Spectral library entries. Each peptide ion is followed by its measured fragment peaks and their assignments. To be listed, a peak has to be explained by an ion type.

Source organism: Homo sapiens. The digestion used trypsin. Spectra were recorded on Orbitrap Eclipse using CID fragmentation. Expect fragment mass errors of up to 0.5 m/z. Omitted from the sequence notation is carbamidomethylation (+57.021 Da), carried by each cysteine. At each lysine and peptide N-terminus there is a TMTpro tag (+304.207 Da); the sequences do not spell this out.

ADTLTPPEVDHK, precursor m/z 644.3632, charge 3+
294.76 7 y2²⁺
401.76 4 y4²⁺
451.32 14 y1
491.30 6 b2
563.42 100 y7²⁺
588.39 12 y2
592.21 8 b3
614.00 7 y8²⁺
703.41 10 y3
705.40 10 b4
720.96 7 y10²⁺
740.70 11 b11²⁺
788.46 12 b5-H2O
802.51 4 y4
806.41 48 b5
807.38 12 b5 isotope
1028.55 7 y6
1125.56 5 y7
1126.55 3 y7 isotope
1129.51 4 b8
1343.64 4 b10
P(correct): 99%

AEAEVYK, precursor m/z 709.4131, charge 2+
348.23 14 a1
376.26 52 b1
451.30 58 y1
505.30 27 b2
576.38 25 b3
614.35 38 y2
700.60 44 parent-H2O²⁺
804.45 47 b5
842.48 20 y4
913.60 26 y5
967.52 39 b6
1042.54 100 y6
1043.52 24 y6 isotope
P(correct): 90%

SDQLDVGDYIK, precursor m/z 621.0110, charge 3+
432.32 2 b5²⁺
450.38 6 y5²⁺
451.31 68 y1
452.23 10 y1 isotope
481.81 19 b6²⁺
510.33 7 b7²⁺
564.37 30 y2
565.33 5 y2 isotope
567.81 11 b8²⁺
635.33 5 b3
649.44 58 b9²⁺
705.91 100 b10²⁺
727.38 4 y3
748.41 2 b4
842.36 2 y4
863.35 5 b5
962.44 5 b6
963.48 2 b6 isotope
1134.47 7 b8
1135.45 2 b8 isotope
P(correct): 99%

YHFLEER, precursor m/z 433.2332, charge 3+
175.16 10 y1
303.26 96 b2²⁺
304.16 59 y2
347.27 17 y5²⁺
376.78 89 b3²⁺
468.28 68 b1
469.26 12 b1 isotope
497.83 59 b5²⁺
546.30 100 y4
547.26 23 y4 isotope
562.15 16 b6²⁺
605.33 84 b2
606.30 16 b2 isotope
693.33 79 y5
694.34 21 y5 isotope
P(correct): 95%